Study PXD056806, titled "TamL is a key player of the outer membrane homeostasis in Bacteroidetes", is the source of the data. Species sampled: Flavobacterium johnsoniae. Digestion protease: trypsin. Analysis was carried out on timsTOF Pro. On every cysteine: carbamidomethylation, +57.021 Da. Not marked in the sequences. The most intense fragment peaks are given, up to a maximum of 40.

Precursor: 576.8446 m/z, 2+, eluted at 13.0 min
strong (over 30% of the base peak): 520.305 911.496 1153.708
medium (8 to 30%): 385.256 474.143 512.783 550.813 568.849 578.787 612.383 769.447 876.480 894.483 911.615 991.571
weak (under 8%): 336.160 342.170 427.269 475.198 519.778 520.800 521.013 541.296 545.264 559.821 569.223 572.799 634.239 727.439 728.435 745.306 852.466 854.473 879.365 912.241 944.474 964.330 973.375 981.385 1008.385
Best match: IKGQNVQPIR (prob. 99%)
Calculated monoisotopic mass: 1151.6775 Da; Intensity explained: 48%; Bonds covered: 6 of 9; Source protein: Leucine--tRNA ligase (leuS, A5FMG2); Residues: 675-684; Protein's organism: Flavobacterium johnsoniae; Stretches of unproven order: V6-Q7, P8-R10
Ions assigned: 385.256 y3+, 427.269 b4+, 520.305 y9++, 612.383 y5+, 854.473 y7+, 894.483 y8-NH3+, 911.496 y8+